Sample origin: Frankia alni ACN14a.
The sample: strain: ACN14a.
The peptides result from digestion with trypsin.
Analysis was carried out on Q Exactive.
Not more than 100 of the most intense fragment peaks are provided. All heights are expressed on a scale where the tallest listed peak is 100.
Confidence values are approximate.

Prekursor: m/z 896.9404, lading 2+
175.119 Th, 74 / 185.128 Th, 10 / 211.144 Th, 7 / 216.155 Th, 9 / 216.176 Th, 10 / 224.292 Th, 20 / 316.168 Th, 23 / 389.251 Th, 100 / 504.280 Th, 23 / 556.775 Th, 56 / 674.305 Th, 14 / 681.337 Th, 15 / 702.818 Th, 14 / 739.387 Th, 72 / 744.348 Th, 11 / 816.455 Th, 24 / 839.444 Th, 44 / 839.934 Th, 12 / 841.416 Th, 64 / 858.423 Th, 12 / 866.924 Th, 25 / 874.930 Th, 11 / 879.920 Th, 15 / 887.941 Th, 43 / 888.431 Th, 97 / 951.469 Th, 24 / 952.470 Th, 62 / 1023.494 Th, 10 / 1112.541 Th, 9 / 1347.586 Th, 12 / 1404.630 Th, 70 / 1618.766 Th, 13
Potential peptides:
#1 ALMIHDRDAHEDTLR [confident, 99%]
Chemical formula: C74H121N25O25S
Mass error: -1.3 ppm
Intensity explained: 69%
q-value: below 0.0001
Observed mass: 1791.866 Da
Order taken from the database: A1-L2, I4-D6, R7-D8, H10-E11, T13-L14
Ions assigned: 175.119 y1, 185.128 b2, 316.168 b3, 389.251 y3, 504.280 y4, 556.775 y9^2, 674.305 y11-17^2, 681.337 b6, 702.818 b12^2, 841.416 y7, 887.941 prec-18^2, 888.431 prec-17^2, 952.470 b8, 1023.494 b9, 1112.541 y9, 1404.630 b12, 1618.766 b14